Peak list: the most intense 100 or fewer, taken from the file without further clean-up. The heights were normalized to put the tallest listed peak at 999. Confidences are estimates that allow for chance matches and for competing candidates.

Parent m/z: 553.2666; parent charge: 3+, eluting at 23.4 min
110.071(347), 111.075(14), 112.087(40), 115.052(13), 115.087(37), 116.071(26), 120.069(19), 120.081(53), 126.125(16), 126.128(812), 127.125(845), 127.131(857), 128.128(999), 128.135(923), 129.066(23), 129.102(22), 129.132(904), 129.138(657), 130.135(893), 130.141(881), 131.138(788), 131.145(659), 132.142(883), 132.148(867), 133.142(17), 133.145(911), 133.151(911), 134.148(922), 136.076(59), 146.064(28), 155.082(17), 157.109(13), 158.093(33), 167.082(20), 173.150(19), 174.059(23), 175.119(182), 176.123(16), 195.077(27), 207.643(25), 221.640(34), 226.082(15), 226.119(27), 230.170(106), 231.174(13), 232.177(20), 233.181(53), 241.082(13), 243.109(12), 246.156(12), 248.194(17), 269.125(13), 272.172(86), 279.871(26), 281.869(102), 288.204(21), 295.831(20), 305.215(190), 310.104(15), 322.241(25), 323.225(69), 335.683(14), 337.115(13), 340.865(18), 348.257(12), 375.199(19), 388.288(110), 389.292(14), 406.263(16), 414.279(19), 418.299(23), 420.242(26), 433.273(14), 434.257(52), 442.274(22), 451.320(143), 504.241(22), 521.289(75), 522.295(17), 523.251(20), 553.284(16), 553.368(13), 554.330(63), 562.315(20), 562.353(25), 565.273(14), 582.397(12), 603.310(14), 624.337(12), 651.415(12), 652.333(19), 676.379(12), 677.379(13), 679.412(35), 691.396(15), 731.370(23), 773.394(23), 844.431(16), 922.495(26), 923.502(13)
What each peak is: y1 at 175.119, y3 at 375.199, y4 at 504.241, y5 at 603.310, y6 at 731.370, b1 at 434.257, b2 at 521.289, b3 at 652.333, y1-H2O at 157.109, y1-NH3 at 158.093, a1 at 406.263, a3 at 624.337, immonium R-NH3 at 112.087, cleaved tag at 305.215, reporter at 126.125, reporter at 126.128, reporter at 127.125, reporter at 127.131, reporter at 128.128, reporter at 128.135, reporter at 129.132, reporter at 129.138, reporter at 130.135, reporter at 130.141, reporter at 131.138, reporter at 131.145, reporter at 132.142, reporter at 132.148, reporter at 133.142, reporter at 133.145, reporter at 133.151, reporter at 134.148, y1 M+1 at 176.123, b2 M+1 at 522.295
Match: [TMTpro]-ESMQM[Oxidation]QVEAER (confidence 0.99)
Elemental formula: C60[13C]7H113N17[15N]2O25S2
Monoisotopic mass: 1656.7772 Da
Error: +0.5 ppm
Matched intensity: 87%
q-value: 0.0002
Protein: Stomatin-like protein 2, mitochondrial (STOML2, Q9UJZ1)
Species: Homo sapiens
Stretches of unproven order: Q4-M5, A9-E10

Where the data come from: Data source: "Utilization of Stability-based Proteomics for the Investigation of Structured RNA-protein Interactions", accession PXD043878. The sample analysed here came from Homo sapiens. Conditions of this sample: strain: LNCaP; material: nuclear lysate. The digest was prepared with trypsin. Setup: Orbitrap Exploris 480, HCD.